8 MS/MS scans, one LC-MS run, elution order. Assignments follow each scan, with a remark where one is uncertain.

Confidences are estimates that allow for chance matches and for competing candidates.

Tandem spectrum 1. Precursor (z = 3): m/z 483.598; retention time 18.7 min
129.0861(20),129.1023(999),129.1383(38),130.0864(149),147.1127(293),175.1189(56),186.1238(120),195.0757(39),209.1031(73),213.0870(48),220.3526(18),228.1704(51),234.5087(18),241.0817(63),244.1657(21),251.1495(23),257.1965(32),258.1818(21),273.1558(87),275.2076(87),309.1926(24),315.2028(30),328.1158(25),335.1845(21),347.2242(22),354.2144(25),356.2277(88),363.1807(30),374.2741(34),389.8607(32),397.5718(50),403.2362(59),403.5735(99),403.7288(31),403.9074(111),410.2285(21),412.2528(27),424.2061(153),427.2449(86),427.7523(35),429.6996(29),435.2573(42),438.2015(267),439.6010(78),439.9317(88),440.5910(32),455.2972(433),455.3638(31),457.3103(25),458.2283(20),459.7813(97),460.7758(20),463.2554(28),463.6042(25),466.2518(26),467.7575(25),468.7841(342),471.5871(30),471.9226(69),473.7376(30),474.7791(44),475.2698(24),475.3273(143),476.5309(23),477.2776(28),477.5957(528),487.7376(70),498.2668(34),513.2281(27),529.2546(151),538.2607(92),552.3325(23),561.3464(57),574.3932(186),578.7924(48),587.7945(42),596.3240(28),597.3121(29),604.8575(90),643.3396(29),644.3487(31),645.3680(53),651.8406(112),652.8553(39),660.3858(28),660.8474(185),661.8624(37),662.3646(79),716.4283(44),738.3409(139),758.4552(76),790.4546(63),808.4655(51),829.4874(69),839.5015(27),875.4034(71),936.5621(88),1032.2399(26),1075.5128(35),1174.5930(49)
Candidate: EE(-h2o)SGKPGAHVTVKK
Confidence in the match: 0.55
Other contenders: E(-h2o)ESGKPGAHVTVKK (0.35)
These differ only in where the modification sits.
Measured neutral mass: 1447.772 Da
Explained peaks (best match): {"129.10": "y1-H2O", "477.60": "prec-H2O+++", "468.78": "y9++", "147.11": "y1", "438.20": "b9++", "574.39": "y5", "529.25": "b11-H2O++", "130.09": "y1-NH3", "475.33": "y4", "738.34": "b8", "186.12": "int. GK", "651.84": "b13++", "403.91": "y12+++ iso1", "403.57": "y12+++", "459.78": "y9-H2O++", "538.26": "b11++", "604.86": "y12++", "356.23": "y6++", "936.56": "y9", "275.21": "y2", "273.16": "int. SGK", "209.10": "int. AH", "875.40": "b9", "487.74": "b10++", "241.08": "b2", "561.35": "y11++", "228.17": "int. VK", "1174.59": "b12", "213.09": "a2", "578.79": "b12-H2O++", "587.79": "b12++", "1075.51": "b11", "374.27": "y3", "257.20": "y2-H2O", "643.34": "b13-NH3++", "660.39": "y13++", "513.23": "b5", "839.50": "y8", "457.31": "y4-H2O", "354.21": "int. KPGA", "328.12": "b3", "552.33": "y11-H2O++", "347.22": "y6-H2O++", "258.18": "y2-NH3"}

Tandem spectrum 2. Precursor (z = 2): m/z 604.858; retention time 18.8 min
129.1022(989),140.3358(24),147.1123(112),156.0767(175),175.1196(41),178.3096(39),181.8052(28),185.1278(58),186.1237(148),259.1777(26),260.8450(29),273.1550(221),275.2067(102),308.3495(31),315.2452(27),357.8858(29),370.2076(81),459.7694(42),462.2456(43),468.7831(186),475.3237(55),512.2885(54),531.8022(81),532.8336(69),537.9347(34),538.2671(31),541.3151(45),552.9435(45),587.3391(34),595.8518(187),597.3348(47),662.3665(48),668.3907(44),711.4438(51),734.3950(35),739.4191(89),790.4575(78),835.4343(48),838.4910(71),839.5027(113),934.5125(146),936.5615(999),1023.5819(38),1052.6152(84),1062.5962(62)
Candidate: SGKPGAHVTVKK
Confidence in the match: 0.99
Other contenders: none
Modifications: none
Formula: C53H93N17O15
Calculated monoisotopic mass: 1207.7037 Da
Share of listed intensity explained: 74%
Measured neutral mass: 1207.701 Da
Explained peaks: {"936.56": "y9", "129.10": "y1-H2O", "273.16": "b3", "595.85": "prec-H2O++", "468.78": "y9++", "186.12": "int. GK", "934.51": "b10", "839.50": "y8", "147.11": "y1", "275.21": "y2", "370.21": "b4", "531.80": "b11++", "532.83": "y10++", "1062.60": "b11", "475.32": "y4", "711.44": "y6", "835.43": "b9", "462.25": "int. PGAHV", "734.40": "b8"}

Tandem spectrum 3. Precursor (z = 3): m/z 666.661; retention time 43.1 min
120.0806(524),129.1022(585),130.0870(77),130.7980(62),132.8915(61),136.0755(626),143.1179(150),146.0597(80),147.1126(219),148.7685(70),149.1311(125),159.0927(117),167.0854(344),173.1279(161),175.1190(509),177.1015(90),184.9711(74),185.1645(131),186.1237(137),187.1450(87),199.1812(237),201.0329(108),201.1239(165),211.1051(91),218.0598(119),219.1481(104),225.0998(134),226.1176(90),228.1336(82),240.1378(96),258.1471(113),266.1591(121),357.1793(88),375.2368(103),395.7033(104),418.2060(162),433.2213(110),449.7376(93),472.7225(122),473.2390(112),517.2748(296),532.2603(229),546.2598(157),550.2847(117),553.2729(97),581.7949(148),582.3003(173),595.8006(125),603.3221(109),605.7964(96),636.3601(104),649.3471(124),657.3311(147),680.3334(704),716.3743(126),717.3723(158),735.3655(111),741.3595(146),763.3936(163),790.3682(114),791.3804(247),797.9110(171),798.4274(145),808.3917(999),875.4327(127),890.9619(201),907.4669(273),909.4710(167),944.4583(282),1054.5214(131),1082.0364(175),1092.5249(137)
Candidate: GC(cam)SVHKGFAFVQYVNER
Confidence in the match: 0.99
Other contenders: none
Modifications: carbamidomethylation on C2
Formula: C89H132N26O25S
Calculated monoisotopic mass: 1996.9578 Da
Share of listed intensity explained: 45%
Measured neutral mass: 1996.961 Da
Explained peaks: {"808.39": "y6", "680.33": "y5", "136.08": "Y immonium", "120.08": "F immonium", "175.12": "y1", "517.27": "y4", "907.47": "y7", "791.38": "y6-NH3", "890.96": "y15++", "797.91": "y13++", "418.21": "y3", "546.26": "b10++", "741.36": "b13++", "186.12": "int. KG", "1054.52": "y8", "595.80": "b11++", "472.72": "b9++", "266.16": "int. HK", "218.06": "b2", "228.13": "int. VQ"}

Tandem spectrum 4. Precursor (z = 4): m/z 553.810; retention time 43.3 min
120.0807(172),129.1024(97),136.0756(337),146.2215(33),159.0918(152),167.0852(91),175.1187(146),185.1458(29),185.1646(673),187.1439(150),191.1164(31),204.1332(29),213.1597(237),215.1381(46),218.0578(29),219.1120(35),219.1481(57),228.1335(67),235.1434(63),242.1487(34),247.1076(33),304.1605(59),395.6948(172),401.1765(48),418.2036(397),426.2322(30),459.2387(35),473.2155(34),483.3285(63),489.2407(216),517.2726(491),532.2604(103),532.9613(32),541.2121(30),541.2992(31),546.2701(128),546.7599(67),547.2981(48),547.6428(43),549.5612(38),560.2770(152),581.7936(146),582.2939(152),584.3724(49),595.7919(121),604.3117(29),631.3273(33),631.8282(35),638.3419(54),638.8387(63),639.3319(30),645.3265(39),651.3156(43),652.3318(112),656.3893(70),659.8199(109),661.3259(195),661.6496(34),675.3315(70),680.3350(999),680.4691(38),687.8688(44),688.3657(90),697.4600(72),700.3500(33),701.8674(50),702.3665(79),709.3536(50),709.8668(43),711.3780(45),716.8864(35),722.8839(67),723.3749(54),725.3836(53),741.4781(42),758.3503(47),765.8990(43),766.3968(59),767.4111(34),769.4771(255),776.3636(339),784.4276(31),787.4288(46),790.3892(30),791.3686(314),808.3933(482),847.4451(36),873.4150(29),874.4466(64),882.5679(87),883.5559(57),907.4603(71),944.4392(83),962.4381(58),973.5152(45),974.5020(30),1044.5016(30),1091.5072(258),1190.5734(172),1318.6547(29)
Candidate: LNIGGKRVNLAIWDTAGQER at M+1
Confidence in the match: 0.85
Other contenders: something else (0.15)
Modifications: none
Formula: C96H159N31O29
Calculated monoisotopic mass: 2210.1920 Da
Share of listed intensity explained: 10%
Measured neutral mass: 2211.211 Da (M+1 peak)
Explained peaks: {"489.24": "y4", "661.33": "y6", "560.28": "y5", "159.09": "W immonium", "175.12": "y1", "228.13": "b2", "304.16": "y2", "962.44": "y8"}

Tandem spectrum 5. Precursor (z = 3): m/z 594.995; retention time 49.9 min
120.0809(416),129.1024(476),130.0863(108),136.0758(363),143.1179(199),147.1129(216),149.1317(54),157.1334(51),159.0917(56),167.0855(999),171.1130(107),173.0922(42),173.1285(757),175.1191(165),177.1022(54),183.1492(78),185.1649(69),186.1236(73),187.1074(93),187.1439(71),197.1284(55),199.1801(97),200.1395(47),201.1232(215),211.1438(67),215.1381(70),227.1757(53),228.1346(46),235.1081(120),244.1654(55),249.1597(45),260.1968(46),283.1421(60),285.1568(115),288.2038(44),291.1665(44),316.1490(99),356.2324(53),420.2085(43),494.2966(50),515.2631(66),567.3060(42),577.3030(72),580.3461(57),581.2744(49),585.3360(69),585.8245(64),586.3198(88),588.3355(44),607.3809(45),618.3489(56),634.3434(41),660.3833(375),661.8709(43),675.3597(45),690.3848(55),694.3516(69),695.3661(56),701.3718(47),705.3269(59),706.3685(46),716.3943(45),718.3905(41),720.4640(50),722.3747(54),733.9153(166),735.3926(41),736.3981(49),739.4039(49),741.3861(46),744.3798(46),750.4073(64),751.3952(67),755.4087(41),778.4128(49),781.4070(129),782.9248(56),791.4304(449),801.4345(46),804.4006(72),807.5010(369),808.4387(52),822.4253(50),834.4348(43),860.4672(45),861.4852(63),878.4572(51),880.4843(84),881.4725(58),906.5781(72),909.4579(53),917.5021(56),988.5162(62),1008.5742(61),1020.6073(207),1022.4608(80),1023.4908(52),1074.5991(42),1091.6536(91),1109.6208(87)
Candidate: SIDFPLTKVYVVEGSK at M+1
Confidence in the match: 0.99
Other contenders: none
Modifications: none
Formula: C83H132N18O25
Calculated monoisotopic mass: 1780.9611 Da
Share of listed intensity explained: 40%
Measured neutral mass: 1781.963 Da (M+1 peak)
Explained peaks: {"173.13": "a2", "129.10": "y1-H2O", "791.43": "y14++", "120.08": "F immonium", "660.38": "y12++", "136.08": "Y immonium", "147.11": "y1", "201.12": "b2", "733.92": "y13++", "781.41": "y7", "130.09": "y1-NH3", "316.15": "b3", "1109.62": "y10", "880.48": "y8", "1008.57": "y9", "618.35": "y6", "782.92": "y14-NH3++", "291.17": "y3", "420.21": "y4"}

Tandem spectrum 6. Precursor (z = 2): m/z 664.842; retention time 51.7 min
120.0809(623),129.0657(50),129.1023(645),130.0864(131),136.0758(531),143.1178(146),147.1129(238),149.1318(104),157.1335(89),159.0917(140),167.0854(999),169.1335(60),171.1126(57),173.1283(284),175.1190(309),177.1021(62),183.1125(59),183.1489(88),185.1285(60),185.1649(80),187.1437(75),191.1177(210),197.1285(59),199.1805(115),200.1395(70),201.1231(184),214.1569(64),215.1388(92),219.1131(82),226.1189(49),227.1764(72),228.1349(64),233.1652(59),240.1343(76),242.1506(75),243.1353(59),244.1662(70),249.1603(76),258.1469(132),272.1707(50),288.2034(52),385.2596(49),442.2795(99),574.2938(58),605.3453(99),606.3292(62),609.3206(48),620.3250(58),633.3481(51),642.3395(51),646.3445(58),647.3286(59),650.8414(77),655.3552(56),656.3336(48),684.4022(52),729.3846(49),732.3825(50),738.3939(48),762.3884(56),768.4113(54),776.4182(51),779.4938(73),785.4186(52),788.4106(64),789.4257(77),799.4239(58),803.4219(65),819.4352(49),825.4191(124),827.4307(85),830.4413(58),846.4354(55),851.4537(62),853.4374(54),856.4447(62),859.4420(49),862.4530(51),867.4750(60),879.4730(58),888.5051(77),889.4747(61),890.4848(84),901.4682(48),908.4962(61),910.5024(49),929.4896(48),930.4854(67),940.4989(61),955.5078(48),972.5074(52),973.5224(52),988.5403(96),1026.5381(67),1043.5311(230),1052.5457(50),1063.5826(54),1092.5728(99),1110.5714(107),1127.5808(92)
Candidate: ERAFGYYGPLR
Confidence in the match: 0.95
Other contenders: none
Modifications: none
Formula: C62H89N17O16
Calculated monoisotopic mass: 1327.6673 Da
Share of listed intensity explained: 22%
Measured neutral mass: 1327.669 Da
Explained peaks: {"120.08": "F immonium", "136.08": "Y immonium", "175.12": "y1", "1043.53": "y9", "825.42": "y7", "605.35": "y5", "442.28": "y4", "768.41": "y6", "972.51": "y8", "288.20": "y2", "385.26": "y3", "656.33": "prec-NH3++"}

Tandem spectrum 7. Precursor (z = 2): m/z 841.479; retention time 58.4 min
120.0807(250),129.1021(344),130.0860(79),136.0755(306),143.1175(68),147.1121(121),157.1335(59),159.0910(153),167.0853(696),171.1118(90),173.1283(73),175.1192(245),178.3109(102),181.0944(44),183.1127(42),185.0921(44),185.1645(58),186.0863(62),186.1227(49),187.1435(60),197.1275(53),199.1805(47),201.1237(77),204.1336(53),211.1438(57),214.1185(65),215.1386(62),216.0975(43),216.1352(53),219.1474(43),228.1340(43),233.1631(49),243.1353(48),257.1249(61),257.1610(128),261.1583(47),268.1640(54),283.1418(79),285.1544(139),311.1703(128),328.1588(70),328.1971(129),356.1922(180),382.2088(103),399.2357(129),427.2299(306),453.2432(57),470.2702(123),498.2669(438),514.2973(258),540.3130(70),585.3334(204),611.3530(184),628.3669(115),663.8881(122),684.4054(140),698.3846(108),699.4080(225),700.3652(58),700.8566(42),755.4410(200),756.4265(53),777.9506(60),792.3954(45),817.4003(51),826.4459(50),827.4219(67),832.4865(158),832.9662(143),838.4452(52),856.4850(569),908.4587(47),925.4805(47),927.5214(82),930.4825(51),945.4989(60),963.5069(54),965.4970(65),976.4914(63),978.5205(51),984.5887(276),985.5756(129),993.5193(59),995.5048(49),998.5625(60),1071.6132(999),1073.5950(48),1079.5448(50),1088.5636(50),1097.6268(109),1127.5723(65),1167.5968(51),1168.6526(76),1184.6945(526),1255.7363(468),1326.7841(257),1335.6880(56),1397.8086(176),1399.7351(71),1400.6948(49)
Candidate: AGGVAAAISKTAVAPIER
Confidence in the match: 0.99
Other contenders: none
Modifications: none
Formula: C73H128N22O23
Calculated monoisotopic mass: 1680.9523 Da
Share of listed intensity explained: 63%
Measured neutral mass: 1680.943 Da
Explained peaks: {"1071.61": "y10", "856.49": "y8", "1184.69": "y11", "1255.74": "y12", "498.27": "b7", "427.23": "b6", "984.59": "y9", "514.30": "y4", "1326.78": "y13", "175.12": "y1", "699.41": "y14++", "585.33": "y5", "755.44": "y7", "611.35": "b8", "356.19": "b5", "1397.81": "y14", "832.49": "prec-H2O++", "832.97": "prec-NH3++", "684.41": "y6", "285.15": "b4", "399.24": "y3-H2O", "328.20": "a5", "257.16": "a4", "470.27": "a7", "663.89": "y13++", "628.37": "y12++", "1097.63": "b13", "698.38": "b9", "171.11": "int. VA", "927.52": "b11", "201.12": "int. IS", "1168.65": "b14", "173.13": "int. IS-CO", "540.31": "b13-H2O++", "143.12": "int. VA-CO", "214.12": "int. GGV", "186.09": "b3", "215.14": "int. IE-CO", "998.56": "b12", "211.14": "int. PI", "268.16": "int. VAP", "216.14": "int. SK", "243.14": "int. IE", "228.13": "int. GVA", "183.11": "int. IS-H2O"}

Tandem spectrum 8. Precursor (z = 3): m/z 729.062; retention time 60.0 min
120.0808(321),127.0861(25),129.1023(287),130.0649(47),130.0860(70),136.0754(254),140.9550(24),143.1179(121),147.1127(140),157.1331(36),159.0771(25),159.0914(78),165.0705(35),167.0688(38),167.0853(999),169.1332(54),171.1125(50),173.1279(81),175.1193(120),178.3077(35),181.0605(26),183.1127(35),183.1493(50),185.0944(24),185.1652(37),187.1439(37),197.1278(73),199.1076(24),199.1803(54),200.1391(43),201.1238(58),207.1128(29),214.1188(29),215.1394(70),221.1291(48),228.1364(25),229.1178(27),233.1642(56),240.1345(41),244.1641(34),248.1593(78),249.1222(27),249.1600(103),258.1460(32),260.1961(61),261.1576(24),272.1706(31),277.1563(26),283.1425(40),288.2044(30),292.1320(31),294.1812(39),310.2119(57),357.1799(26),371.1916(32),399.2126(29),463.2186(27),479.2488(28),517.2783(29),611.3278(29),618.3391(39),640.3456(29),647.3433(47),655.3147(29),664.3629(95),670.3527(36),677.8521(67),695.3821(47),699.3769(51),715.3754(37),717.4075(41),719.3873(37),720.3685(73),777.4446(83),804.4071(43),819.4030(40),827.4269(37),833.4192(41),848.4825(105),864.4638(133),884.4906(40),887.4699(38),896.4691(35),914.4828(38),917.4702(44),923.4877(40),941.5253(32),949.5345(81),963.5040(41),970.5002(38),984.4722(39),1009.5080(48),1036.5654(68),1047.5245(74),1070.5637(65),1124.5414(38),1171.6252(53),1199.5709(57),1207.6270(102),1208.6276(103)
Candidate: GLKM(ox)AVTFIGNSTAIQELFK at M+1
Confidence in the match: 0.98
Other contenders: none
Modifications: oxidation on M4
Formula: C99H162N24O29S
Calculated monoisotopic mass: 2183.1660 Da
Share of listed intensity explained: 30%
Measured neutral mass: 2184.164 Da (M+1 peak)
Explained peaks: {"120.08": "F immonium", "129.10": "y1-H2O", "147.11": "y1", "864.46": "b8", "143.12": "a2", "848.48": "y7", "1208.63": "y11 iso1", "1207.63": "y11", "664.36": "y5", "777.44": "y6", "949.53": "y8", "130.09": "y1-NH3", "1036.57": "y9", "699.38": "b7-H2O", "171.11": "b2", "647.34": "y5-NH3", "294.18": "y2", "371.19": "int. IQE", "517.28": "b5", "277.16": "y2-NH3"}

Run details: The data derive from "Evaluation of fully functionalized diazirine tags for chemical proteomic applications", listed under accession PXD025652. The sample comes from Homo sapiens. Digestion was done with trypsin. Acquisition: HCD on Orbitrap Fusion Lumos.